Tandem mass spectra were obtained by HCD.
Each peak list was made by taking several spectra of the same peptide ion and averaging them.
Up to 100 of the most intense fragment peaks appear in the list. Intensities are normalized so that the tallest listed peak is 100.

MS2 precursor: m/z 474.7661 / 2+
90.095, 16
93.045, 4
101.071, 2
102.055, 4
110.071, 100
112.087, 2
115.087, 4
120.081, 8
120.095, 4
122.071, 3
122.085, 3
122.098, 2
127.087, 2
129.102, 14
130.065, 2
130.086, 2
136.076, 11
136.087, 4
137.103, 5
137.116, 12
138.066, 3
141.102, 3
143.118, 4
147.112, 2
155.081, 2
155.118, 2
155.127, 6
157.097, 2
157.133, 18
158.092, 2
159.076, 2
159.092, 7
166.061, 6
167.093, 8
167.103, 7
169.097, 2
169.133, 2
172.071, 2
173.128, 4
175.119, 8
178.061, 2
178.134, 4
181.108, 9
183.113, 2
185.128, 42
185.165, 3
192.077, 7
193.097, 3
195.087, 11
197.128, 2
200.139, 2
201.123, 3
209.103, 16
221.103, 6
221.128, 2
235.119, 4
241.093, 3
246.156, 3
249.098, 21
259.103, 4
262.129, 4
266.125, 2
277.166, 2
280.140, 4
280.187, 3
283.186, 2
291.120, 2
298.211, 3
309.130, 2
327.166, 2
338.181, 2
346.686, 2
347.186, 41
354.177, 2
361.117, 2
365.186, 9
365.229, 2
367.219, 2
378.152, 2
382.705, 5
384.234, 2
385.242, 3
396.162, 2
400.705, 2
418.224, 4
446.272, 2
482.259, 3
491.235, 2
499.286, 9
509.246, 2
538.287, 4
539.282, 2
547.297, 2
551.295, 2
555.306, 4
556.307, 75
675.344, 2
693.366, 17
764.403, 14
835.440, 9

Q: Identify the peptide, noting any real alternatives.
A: IAAHGNSLR[Label:13C(6)15N(4)]
ID confidence: 99%

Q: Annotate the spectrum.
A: 298.21 = y2+, 385.24 = y3+, 499.29 = y4+, 556.31 = y5+, 693.37 = y6+, 347.19 = y6++, 835.44 = y8+, 418.22 = y8++, 185.13 = b2+, 764.40 = b8+, 382.71 = b8++, 482.26 = y4-NH3+, 539.28 = y5-NH3+, 338.18 = y6-H2O++, 157.13 = a2+, 167.09 = internal-HG-CO, 172.07 = internal-GN, 173.13 = internal-SL-CO, 181.11 = internal-AH-CO, 183.11 = internal-SL-H2O, 195.09 = internal-HG, 201.12 = internal-SL, 209.10 = internal-AH, 241.09 = internal-GNS-H2O, 259.10 = internal-GNS, 266.13 = internal-AHG, 280.14 = internal-AAH, 309.13 = internal-HGN, 396.16 = internal-HGNS, 110.07 = imm H

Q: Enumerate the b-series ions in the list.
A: b2 and b8.